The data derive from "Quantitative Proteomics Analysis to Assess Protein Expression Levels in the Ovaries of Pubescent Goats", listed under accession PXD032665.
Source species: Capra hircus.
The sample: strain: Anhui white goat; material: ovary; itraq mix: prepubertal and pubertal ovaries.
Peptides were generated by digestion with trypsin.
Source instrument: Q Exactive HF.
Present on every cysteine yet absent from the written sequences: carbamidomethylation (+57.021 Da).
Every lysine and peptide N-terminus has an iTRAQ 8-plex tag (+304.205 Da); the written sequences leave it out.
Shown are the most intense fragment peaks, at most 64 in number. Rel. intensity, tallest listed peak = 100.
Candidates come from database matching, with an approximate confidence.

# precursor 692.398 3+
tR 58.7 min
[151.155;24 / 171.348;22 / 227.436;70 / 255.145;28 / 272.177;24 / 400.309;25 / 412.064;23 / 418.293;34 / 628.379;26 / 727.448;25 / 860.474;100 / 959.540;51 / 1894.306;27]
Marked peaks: 272.177 [y2 +PR], 628.379 [y6], 727.448 [y7 +V], 418.293 [b1 +L], 860.474 [b5], 959.540 [b6 +V], 255.145 [y2-NH3]
Call: LQEGQVLEFVVASVPR [0.90]
Mods: only the fixed ones
Formula: C87[13C]7H155N24[15N]O27
Theoretical neutral mass: 2074.1729 Da
Cleavages seen: 6 of 15
Measured neutral mass: 2074.172 Da
Residues whose order the peaks leave open: Q2-Q5, L7-F9, V11-V14, P15-R16